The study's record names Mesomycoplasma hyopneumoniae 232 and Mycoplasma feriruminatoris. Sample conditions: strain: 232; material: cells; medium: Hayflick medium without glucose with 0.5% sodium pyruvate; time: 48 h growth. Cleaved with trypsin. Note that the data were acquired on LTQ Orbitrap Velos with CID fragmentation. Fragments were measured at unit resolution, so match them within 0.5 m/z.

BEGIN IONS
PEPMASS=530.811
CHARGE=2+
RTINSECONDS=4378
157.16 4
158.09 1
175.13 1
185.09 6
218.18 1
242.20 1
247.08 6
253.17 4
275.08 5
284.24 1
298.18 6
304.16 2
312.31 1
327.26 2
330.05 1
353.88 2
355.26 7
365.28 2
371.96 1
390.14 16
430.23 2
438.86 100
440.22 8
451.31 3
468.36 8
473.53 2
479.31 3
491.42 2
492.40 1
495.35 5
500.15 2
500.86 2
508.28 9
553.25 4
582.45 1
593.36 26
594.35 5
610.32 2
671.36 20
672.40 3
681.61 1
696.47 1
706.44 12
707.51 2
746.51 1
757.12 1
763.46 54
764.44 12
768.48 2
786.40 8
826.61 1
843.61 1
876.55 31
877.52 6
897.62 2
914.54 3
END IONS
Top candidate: ALLGINNFAK
Probability: 99%
PTMs: none | Calculated mass: 1059.6077 Da | Neutral mass: 1059.607 Da | Stretches of unproven order: none
Peak assignments: 157.16 -> a2, 185.09 -> b2, 218.18 -> y2, 298.18 -> b3, 353.88 -> y6++, 355.26 -> b4, 365.28 -> y3, 438.86 -> y8++, 451.31 -> b5-NH3, 468.36 -> b5, 479.31 -> y4, 495.35 -> y9++, 582.45 -> b6, 593.36 -> y5, 594.35 -> y5 M+1, 696.47 -> b7, 706.44 -> y6, 707.51 -> y6 M+1, 763.46 -> y7, 764.44 -> y7 M+1, 876.55 -> y8, 877.52 -> y8 M+1, 914.54 -> b9